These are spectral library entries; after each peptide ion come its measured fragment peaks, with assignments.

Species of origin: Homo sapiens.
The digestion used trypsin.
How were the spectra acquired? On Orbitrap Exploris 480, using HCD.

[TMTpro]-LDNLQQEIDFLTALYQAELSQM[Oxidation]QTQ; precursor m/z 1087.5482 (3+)
120.080	39	imm F
136.075	9	imm Y
138.055	22	?
147.076	30	y1
204.086	13	?
213.087	18	?
215.139	8	?
230.113	12	y2-H2O
240.097	8	?
248.124	22	y2
258.108	24	?
259.074	8	?
263.102	8	?
276.100	18	?
284.123	49	?
292.128	9	?
323.224	11	?
340.148	10	?
344.197	10	?
355.197	27	?
376.185	8	y3
377.147	10	int. M[Oxidation]QT
380.729	14	?
383.192	82	?
418.298	9	b1
444.758	15	?
451.319	8	?
452.282	16	?
459.221	10	y4-CH4SO
485.243	8	?
486.218	16	int. QEID
488.180	9	?
508.787	27	?
523.218	10	y4
533.324	8	b2
548.200	8	?
564.795	15	?
573.308	81	?
592.238	8	?
599.352	9	?
629.850	29	?
647.367	33	b3
678.851	8	?
687.363	20	?
728.394	17	?
760.451	62	b4
760.898	12	?
815.422	11	?
816.424	13	?
888.508	100	b5
1016.567	33	b6
1134.541	23	?
1135.543	35	?
1145.611	36	b7
1247.627	10	?
1248.627	15	?
1249.632	17	?
1258.691	25	b8
1317.648	10	?
1318.652	10	?
1335.658	11	?
1373.721	32	b9
1418.701	10	?
1520.790	11	b10
How sure: 99%

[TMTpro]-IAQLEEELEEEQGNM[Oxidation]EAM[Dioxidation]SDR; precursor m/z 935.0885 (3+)
110.071	10	?
120.080	14	?
136.075	21	?
138.055	37	?
159.091	20	?
168.065	9	?
175.119	38	y1
197.128	8	?
204.086	16	?
213.087	12	?
215.138	8	int. LE-CO
230.170	27	?
231.097	9	int. EE-CO
241.081	32	int. EE-H2O
243.133	25	int. LE
259.092	54	int. EE
290.146	8	y2
305.214	25	cleaved tag
309.200	16	?
323.225	15	?
365.742	31	?
370.125	9	int. EEE-H2O
372.175	16	int. LEE
377.177	18	y3
388.134	9	int. EEE
388.287	10	?
390.303	10	a1
418.297	47	b1
430.263	23	?
436.253	8	?
451.319	29	?
489.334	27	b2
494.784	13	?
508.340	10	?
540.207	22	y4
546.357	11	?
559.303	9	?
595.372	12	?
603.377	27	?
611.243	28	y5
617.393	100	b3
688.466	8	?
716.462	19	?
730.476	71	b4
740.287	24	y6
815.529	10	?
823.324	11	y7-CH4SO
859.518	63	b5
887.321	9	y7
937.366	14	y8-CH4SO
988.561	43	b6
994.387	59	y9-CH4SO
1001.362	10	y8
1058.386	34	y9
1105.420	13	?
1117.605	73	b7
1122.445	25	y10-CH4SO
1186.442	15	y10
1230.689	18	b8
1251.487	16	y11-CH4SO
1315.488	10	y11
1359.730	12	b9
1380.529	12	y12-CH4SO
1509.573	13	y13-CH4SO
How sure: 90%

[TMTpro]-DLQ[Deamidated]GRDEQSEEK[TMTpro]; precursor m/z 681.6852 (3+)
175.119	6	?
230.170	26	?
232.177	5	?
305.214	15	cleaved tag
323.224	10	?
388.287	6	?
420.240	20	b1
451.319	19	y1
495.762	6	b6²⁺
533.325	8	b2
548.371	10	?
560.282	5	b7²⁺
580.361	12	y2
662.367	18	b3
664.305	3	?
675.683	3	precursor-H2O³⁺
691.347	18	y9²⁺
709.404	5	y3
732.349	7	b10²⁺
796.435	13	y4
796.869	9	b11²⁺
805.875	15	?
812.409	32	y11²⁺
869.922	8	?
898.434	5	?
907.445	16	?
924.498	4	y5
932.952	4	?
933.448	8	?
934.452	9	?
935.457	16	?
941.458	16	?
941.960	39	?
943.464	62	?
944.466	100	?
957.460	6	?
973.487	6	b6-NH3
990.515	5	b6
1053.536	5	y6
1102.529	6	b7-NH3
1168.561	3	y7
1206.661	7	?
1224.562	4	?
1226.567	5	?
1456.625	3	?
1463.686	5	b10
1466.688	5	?
1468.692	7	?
1592.731	4	b11
1658.764	4	?
1705.750	4	?
1711.771	4	?
1714.785	5	?
1716.790	5	?
1720.776	4	?
1722.780	10	?
1724.773	8	?
1726.792	7	?
1728.797	18	?
1730.801	14	?
1732.807	24	?
1734.809	20	?
1756.793	3	?
1760.807	4	?
How sure: 99%